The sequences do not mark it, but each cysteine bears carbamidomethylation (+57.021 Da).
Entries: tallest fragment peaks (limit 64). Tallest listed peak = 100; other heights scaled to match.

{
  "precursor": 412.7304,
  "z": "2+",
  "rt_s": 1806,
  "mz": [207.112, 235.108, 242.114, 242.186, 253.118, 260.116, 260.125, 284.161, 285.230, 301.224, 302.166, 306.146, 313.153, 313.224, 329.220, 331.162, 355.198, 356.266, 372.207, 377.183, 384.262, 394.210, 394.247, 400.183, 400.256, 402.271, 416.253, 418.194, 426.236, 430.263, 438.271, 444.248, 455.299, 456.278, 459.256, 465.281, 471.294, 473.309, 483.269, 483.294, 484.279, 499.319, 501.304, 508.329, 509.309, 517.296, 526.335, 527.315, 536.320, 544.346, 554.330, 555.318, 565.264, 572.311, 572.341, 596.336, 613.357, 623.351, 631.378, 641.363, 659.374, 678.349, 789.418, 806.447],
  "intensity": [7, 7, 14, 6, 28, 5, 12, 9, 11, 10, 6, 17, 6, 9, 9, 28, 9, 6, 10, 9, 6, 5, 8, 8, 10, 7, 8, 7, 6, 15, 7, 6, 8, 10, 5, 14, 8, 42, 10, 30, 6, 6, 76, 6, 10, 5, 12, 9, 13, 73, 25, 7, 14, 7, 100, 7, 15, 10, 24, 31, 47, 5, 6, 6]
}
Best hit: KLSTAASF, almost certain
PTMs: none; Calculated mass: 823.4440 Da; Mass error: +2.8 ppm; Explained intensity: 67%; Bond coverage: 6 of 7; Taxon: Bos taurus; Precursor neutral mass: 823.446 Da
Annotation:
mz,ion
253.118,y2
242.186,b2
329.220,b3
430.263,b4
501.304,b5
572.341,b6
659.374,b7
235.108,y2-H2O
306.146,y3-H2O
377.183,y4-H2O
565.264,y6-H2O
678.349,y7-H2O
483.294,b5-H2O
484.279,b5-NH3
554.330,b6-H2O
555.318,b6-NH3
641.363,b7-H2O
301.224,a3
402.271,a4
473.309,a5
544.346,a6
631.378,a7
242.114,int(STA-H2O)
260.125,int(STA)
331.162,int(STAA)

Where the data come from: Species of origin: Arabidopsis thaliana. Recombinant proteins run on SDS-PAGE, Coomassie-stained bands excised and digested with trypsin or chymotrypsin; nano-LC C18 reversed-phase separation with data-dependent MS/MS on a timsTOF Pro (PASEF) or Orbitrap Fusion (HCD, ion trap MS2). The protease here was chymotrypsin.